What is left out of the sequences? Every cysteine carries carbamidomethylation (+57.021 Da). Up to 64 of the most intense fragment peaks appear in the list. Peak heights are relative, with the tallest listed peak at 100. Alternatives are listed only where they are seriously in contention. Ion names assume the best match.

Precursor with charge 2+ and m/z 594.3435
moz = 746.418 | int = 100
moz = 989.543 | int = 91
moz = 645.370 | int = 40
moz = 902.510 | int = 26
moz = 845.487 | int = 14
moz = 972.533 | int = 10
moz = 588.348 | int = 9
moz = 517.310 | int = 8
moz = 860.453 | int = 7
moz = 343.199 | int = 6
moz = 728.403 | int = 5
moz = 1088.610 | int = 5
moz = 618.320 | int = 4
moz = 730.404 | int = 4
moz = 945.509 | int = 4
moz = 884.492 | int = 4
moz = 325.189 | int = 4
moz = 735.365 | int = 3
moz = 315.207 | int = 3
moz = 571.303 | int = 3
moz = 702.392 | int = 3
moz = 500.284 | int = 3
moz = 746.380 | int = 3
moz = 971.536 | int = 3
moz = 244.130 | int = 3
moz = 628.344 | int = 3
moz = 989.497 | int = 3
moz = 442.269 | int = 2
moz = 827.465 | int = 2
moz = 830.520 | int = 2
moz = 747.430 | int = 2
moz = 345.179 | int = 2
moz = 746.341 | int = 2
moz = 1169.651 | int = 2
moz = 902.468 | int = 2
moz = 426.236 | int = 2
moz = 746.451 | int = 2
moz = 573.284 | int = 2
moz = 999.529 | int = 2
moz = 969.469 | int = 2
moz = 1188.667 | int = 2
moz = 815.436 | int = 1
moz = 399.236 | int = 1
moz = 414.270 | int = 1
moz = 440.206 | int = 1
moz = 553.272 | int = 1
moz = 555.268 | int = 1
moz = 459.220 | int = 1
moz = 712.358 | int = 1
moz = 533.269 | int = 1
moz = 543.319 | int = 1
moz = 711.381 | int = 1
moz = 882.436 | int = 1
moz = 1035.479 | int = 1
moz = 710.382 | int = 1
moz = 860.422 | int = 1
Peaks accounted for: 517.31 = y4+, 588.35 = y5+ +A, 645.37 = y6+ +G, 746.42 = y7+ +T, 845.49 = y8+ +V, 902.51 = y9+ +G, 989.54 = y10+ +S, 1088.61 = y11+ +V, 343.20 = b4+, 442.27 = b5+ +V, 543.32 = b6+ +T, 399.24 = y3-NH3+, 500.28 = y4-NH3+, 628.34 = y6-NH3+, 728.40 = y7-H2O+, 884.49 = y9-H2O+, 971.54 = y10-H2O+, 325.19 = b4-H2O+, 414.27 = a5+, 244.13 = int. VSG, 345.18 = int. SGVT
Best match: VVSGVTGATQIR (confident)
Calculated monoisotopic mass: 1186.6670 Da
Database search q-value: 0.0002
Stretches of unproven order: T9-R12

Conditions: The digesting enzyme was trypsin. Instrument | timsTOF Pro.